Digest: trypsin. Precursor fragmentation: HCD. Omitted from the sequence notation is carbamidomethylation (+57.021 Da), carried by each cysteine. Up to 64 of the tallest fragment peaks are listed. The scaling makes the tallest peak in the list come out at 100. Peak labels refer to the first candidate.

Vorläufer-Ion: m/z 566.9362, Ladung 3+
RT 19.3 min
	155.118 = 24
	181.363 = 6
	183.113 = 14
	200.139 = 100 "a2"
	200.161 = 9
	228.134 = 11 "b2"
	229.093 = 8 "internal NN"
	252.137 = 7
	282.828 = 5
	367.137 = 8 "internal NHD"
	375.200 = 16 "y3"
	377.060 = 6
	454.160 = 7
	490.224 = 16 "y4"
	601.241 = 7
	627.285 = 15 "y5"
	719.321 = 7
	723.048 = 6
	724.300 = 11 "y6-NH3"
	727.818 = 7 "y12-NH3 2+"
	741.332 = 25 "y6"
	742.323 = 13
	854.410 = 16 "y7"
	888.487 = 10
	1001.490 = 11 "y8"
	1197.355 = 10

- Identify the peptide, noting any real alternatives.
  NIQNNNFINHDNNK
Probability correct: 99%

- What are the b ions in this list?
  b2.

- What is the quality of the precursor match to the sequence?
  Theoretical m/z 566.9363; mass error -0.1 ppm.

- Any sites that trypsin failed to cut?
  There are none.

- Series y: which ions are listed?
  y3, y4, y5, y6, y7 and y8.